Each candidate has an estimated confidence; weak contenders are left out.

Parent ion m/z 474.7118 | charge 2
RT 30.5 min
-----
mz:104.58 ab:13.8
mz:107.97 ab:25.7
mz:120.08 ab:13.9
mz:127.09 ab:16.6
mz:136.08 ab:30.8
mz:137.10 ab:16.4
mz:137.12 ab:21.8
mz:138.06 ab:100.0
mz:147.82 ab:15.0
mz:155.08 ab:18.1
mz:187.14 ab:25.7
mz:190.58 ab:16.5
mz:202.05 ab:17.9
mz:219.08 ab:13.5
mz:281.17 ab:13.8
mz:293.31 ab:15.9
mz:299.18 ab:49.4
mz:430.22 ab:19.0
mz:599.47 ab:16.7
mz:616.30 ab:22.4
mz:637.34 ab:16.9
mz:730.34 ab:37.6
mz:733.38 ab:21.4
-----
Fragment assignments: 137.12 = y1-H2O+ | 155.08 = b2-CH4SO+ | 219.08 = b2+ | 281.17 = y3-H2O+ | 299.18 = y3+ | 430.22 = y4+ | 616.30 = y5+ | 730.34 = y6+
Proposed sequence: AM[Oxidation]NWMSGK[Label:13C(6)15N(2)] (confident)
Molecular formula: C33[13C]6H61N9[15N]2O12S2
Theoretical neutral mass: 947.4085 Da
Precursor error: +0.6 ppm
Share of listed intensity explained: 35%
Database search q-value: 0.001
Protein: ATP-dependent 6-phosphofructokinase, muscle type (PFKM, P08237)
Precursor neutral mass: 947.409 Da

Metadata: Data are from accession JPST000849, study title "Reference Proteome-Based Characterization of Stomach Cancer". Sampled organism(s): Homo sapiens. Experimental condition: strain: MKN-45; material: cells; health: stomach cancer; fraction: fraction 7. The protein sample was treated with trypsin for digestion. Measured on Q Exactive (HCD).